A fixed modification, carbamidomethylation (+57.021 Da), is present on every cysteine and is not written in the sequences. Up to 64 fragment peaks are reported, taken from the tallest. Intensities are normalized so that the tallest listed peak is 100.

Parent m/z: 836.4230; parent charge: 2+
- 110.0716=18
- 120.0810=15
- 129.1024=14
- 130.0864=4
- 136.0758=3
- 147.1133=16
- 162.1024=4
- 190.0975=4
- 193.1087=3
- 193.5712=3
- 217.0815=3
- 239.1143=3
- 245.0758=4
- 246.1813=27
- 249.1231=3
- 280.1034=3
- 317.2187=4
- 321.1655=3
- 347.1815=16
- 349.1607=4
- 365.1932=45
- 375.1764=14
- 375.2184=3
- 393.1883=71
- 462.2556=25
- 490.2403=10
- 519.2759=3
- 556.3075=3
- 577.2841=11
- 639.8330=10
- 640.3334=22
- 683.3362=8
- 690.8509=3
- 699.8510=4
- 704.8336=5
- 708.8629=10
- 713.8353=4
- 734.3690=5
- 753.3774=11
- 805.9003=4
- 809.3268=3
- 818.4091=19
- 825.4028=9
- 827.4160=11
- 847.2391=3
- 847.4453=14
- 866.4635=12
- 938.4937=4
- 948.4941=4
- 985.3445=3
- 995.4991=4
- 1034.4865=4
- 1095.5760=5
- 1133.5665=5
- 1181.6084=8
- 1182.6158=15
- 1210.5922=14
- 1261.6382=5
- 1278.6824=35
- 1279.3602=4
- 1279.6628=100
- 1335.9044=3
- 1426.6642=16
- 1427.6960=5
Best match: PGTHPPFITFN[Deamidated]SEVK
How sure: 99%
Other possibilities: none found
Mods: deamidation on N11
Formula: C78H114N18O23
Calculated mass: 1670.8304 Da
Matched intensity: 73%
Source protein: Chloride intracellular channel protein 4 (CLIC4, Q9Y696)
Organism: Homo sapiens
Measured neutral mass: 1670.831 Da
Order taken from the database: P1-T3, P6-F7
Annotated peaks:
- 110.0716=18 Imm-H
- 120.0810=15 Imm-F
- 129.1024=14 y1-H2O
- 130.0864=4 y1-NH3
- 136.0758=3 unassigned
- 147.1133=16 y1
- 162.1024=4 unassigned
- 190.0975=4 unassigned
- 193.1087=3 unassigned
- 193.5712=3 unassigned
- 217.0815=3 internal-SE
- 239.1143=3 internal-TH
- 245.0758=4 unassigned
- 246.1813=27 y2
- 249.1231=3 internal-TF
- 280.1034=3 unassigned
- 317.2187=4 unassigned
- 321.1655=3 unassigned
- 347.1815=16 unassigned
- 349.1607=4 unassigned
- 365.1932=45 a4
- 375.1764=14 b4-H2O
- 375.2184=3 y3
- 393.1883=71 b4
- 462.2556=25 y4
- 490.2403=10 b5
- 519.2759=3 unassigned
- 556.3075=3 unassigned
- 577.2841=11 y5
- 639.8330=10 unassigned
- 640.3334=22 y11²⁺
- 683.3362=8 unassigned
- 690.8509=3 unassigned
- 699.8510=4 y12-H2O²⁺
- 704.8336=5 b13-H2O²⁺
- 708.8629=10 y12²⁺
- 713.8353=4 b13²⁺
- 734.3690=5 b7
- 753.3774=11 unassigned
- 805.9003=4 unassigned
- 809.3268=3 unassigned
- 818.4091=19 unassigned
- 825.4028=9 y7
- 827.4160=11 precursor-H2O²⁺
- 847.2391=3 unassigned
- 847.4453=14 b8
- 866.4635=12 unassigned
- 938.4937=4 y8
- 948.4941=4 b9
- 985.3445=3 unassigned
- 995.4991=4 unassigned
- 1034.4865=4 unassigned
- 1095.5760=5 b10
- 1133.5665=5 unassigned
- 1181.6084=8 unassigned
- 1182.6158=15 y10
- 1210.5922=14 b11
- 1261.6382=5 y11-H2O
- 1278.6824=35 unassigned
- 1279.3602=4 unassigned
- 1279.6628=100 y11
- 1335.9044=3 unassigned
- 1426.6642=16 b13
- 1427.6960=5 unassigned

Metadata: The biological source of the sample is Homo sapiens. Ion dissociation was performed by HCD.